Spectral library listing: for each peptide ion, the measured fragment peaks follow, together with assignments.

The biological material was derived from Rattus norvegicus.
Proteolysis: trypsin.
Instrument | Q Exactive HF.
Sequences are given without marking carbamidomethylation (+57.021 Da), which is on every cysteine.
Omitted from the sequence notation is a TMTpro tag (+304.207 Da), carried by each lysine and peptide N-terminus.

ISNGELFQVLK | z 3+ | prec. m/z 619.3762
1193.649 -> I=34 (b8)
1161.654 -> I=39
1132.568 -> I=115
1065.591 -> I=136 (b7)
1037.596 -> I=24 (a7)
1002.522 -> I=44
956.575 -> I=51
938.600 -> I=26 (y5)
918.522 -> I=612 (b6)
904.456 -> I=79
903.453 -> I=48
901.497 -> I=31 (b6-NH3)
890.527 -> I=60 (a6)
805.438 -> I=1000 (b5)
791.531 -> I=80 (y4)
788.411 -> I=50 (b5-NH3)
777.443 -> I=91 (a5)
774.510 -> I=41 (y4-NH3)
774.459 -> I=80
773.521 -> I=35 (y4-H2O)
770.474 -> I=58
756.385 -> I=160
728.387 -> I=33
676.395 -> I=201 (b4)
663.473 -> I=234 (y3)
646.410 -> I=82
607.410 -> I=67
598.389 -> I=25
593.322 -> I=69
591.387 -> I=186
575.311 -> I=36
564.404 -> I=591 (y2)
550.389 -> I=26
533.326 -> I=75
506.297 -> I=573
505.330 -> I=45 (b2)
505.294 -> I=198
478.303 -> I=57
477.299 -> I=29
451.320 -> I=537 (y1)
440.283 -> I=26
435.260 -> I=127
434.257 -> I=95
418.299 -> I=167 (b1)
390.304 -> I=33 (a1)
388.288 -> I=32
371.120 -> I=24
348.257 -> I=25
326.146 -> I=69
323.225 -> I=26
305.215 -> I=79 (intact tag)
276.134 -> I=123 (FQ internal)
261.160 -> I=30 (LF internal)
233.180 -> I=42
233.165 -> I=36 (LF-CO internal)
230.170 -> I=55
212.103 -> I=53
200.139 -> I=25
183.113 -> I=29
165.102 -> I=51
159.092 -> I=81
136.076 -> I=127
120.081 -> I=747 (immonium F)
110.071 -> I=36
Assignment confidence: very high, 99%

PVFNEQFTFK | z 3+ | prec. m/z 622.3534
1663.849 -> I=41
1549.764 -> I=89
1442.814 -> I=25
1392.639 -> I=31
1343.746 -> I=95
1315.749 -> I=31
1244.675 -> I=196
1166.615 -> I=53 (b7)
1116.618 -> I=117
1088.549 -> I=46
1019.548 -> I=221 (b6)
1002.521 -> I=67 (b6-NH3)
991.554 -> I=40 (a6)
957.541 -> I=25 (y5-NH3)
949.535 -> I=33
908.516 -> I=48
900.543 -> I=46
891.489 -> I=460 (b5)
878.498 -> I=49
874.462 -> I=38 (b5-NH3)
863.495 -> I=72 (a5)
846.504 -> I=265 (y4)
828.493 -> I=58 (y4-H2O)
762.447 -> I=528 (b4)
734.452 -> I=51 (a4)
731.463 -> I=123
699.436 -> I=527 (y3)
681.425 -> I=27 (y3-H2O)
665.429 -> I=35
648.404 -> I=640 (b3)
647.400 -> I=26
620.409 -> I=96 (a3)
618.379 -> I=80
598.388 -> I=622 (y2)
597.386 -> I=28
501.336 -> I=1000 (b2)
500.332 -> I=49
484.183 -> I=32
473.341 -> I=199 (a2)
451.320 -> I=622 (y1)
450.317 -> I=27
440.283 -> I=28
391.161 -> I=61 (FNE internal)
388.288 -> I=52
374.135 -> I=39
373.150 -> I=33 (FNE-H2O internal)
359.171 -> I=25
305.214 -> I=165 (intact tag)
262.119 -> I=131 (FN internal)
258.107 -> I=42 (EQ internal)
249.123 -> I=42 (FT internal)
244.093 -> I=106 (NE internal)
240.098 -> I=64 (EQ-H2O internal)
233.180 -> I=48
231.113 -> I=58 (FT-H2O internal)
230.170 -> I=74
226.082 -> I=59 (NE-H2O internal)
221.128 -> I=116 (FT-CO internal)
216.098 -> I=25 (NE-CO internal)
187.640 -> I=30
176.107 -> I=34
136.076 -> I=82
120.081 -> I=989 (immonium F)
110.071 -> I=33
Assignment confidence: very high, 99%